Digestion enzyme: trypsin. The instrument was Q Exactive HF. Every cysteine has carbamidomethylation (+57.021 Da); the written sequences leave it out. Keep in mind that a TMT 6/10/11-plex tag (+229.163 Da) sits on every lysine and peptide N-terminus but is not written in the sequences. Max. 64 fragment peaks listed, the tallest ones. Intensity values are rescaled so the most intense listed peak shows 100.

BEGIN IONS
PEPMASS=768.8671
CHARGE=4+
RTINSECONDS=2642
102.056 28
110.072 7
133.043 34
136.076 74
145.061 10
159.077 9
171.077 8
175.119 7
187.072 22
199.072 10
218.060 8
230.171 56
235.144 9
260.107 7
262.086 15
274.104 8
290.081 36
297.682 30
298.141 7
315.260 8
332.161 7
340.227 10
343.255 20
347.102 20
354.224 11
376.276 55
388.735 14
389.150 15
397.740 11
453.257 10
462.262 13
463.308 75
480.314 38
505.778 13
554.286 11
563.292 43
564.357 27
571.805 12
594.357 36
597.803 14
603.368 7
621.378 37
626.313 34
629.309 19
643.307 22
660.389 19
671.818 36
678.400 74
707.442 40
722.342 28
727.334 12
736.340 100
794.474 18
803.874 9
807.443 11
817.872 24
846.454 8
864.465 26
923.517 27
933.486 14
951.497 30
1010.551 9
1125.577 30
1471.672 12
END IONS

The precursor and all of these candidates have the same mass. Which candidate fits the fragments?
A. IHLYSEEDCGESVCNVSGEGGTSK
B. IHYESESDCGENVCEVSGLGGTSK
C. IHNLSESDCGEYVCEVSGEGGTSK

Option C. The counts of b and y ions that match are 10 for A, 7 for B and 27 for C.

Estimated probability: 0.99
Fragment ions: 102.056 -> imm(E); 110.072 -> imm(H); 133.043 -> imm(C(cam)); 136.076 -> imm(Y); 145.061 -> int(SG); 159.077 -> int(GT); 187.072 -> int(GE); 218.060 -> int(CG); 230.171 -> tag ion; 260.107 -> int(VC); 262.086 -> int(CE-CO); 274.104 -> int(SGE); 290.081 -> int(CE); 297.682 -> b3²⁺; 315.260 -> a1; 343.255 -> b1; 347.102 -> int(CGE); 354.224 -> b4²⁺; 376.276 -> y1; 388.735 -> b5-H2O²⁺; 389.150 -> int(VCE); 397.740 -> b5²⁺; 453.257 -> b6-H2O²⁺; 462.262 -> b6²⁺; 463.308 -> y2; 480.314 -> b2; 505.778 -> b7²⁺; 554.286 -> b8-H2O²⁺; 563.292 -> b8²⁺; 564.357 -> y3; 594.357 -> b3; 603.368 -> y4-H2O; 621.378 -> y4; 643.307 -> b9²⁺; 660.389 -> y5-H2O; 671.818 -> b10²⁺; 678.400 -> y5; 707.442 -> b4; 727.334 -> b11-H2O²⁺; 736.340 -> b11²⁺; 794.474 -> b5; 807.443 -> y6; 817.872 -> b12²⁺; 846.454 -> y7-H2O; 864.465 -> y7; 923.517 -> b6; 933.486 -> y8-H2O; 951.497 -> y8; 1010.551 -> b7; 1125.577 -> b8; 1471.672 -> b11